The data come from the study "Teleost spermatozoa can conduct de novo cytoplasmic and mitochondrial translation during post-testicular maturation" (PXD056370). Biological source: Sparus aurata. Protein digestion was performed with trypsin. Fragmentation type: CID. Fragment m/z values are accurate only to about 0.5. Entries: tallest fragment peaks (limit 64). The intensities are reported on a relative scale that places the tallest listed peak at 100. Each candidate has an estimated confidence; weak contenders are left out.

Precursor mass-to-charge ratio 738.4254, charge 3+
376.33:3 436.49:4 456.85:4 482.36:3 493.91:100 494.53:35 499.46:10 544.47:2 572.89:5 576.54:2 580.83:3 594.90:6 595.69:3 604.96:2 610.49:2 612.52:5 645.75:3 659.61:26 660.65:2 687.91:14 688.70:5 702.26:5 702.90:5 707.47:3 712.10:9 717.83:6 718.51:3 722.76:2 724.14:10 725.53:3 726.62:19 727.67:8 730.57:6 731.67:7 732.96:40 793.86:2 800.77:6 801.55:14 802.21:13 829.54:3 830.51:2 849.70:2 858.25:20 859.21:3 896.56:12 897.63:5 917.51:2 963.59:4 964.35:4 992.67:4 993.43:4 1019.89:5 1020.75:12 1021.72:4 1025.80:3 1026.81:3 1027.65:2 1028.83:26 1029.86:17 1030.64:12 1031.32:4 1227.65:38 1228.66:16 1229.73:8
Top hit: [TMT6plex]-GNK[TMT6plex]LDTTEGINLPNLR (0.99)
Precursor error: -1.7 ppm
Protein match: Leucine-rich repeat-containing protein 23 (lrrc23, A0A671UQ73)
Position in protein: 178-193
Residues whose order the peaks leave open: G1-D5, P13-N14, L15-R16
Fragment matches:
482.36	y4-NH3
493.91	b5++
499.46	y4
612.52	y5
659.61	b8++
687.91	b9++
726.62	y6
727.67	y6 M+1
730.57	a3
801.55	b11++
858.25	b12++
896.56	y8
897.63	y8 M+1
963.59	b14++
1025.80	y9
1227.65	y11
1228.66	y11 M+1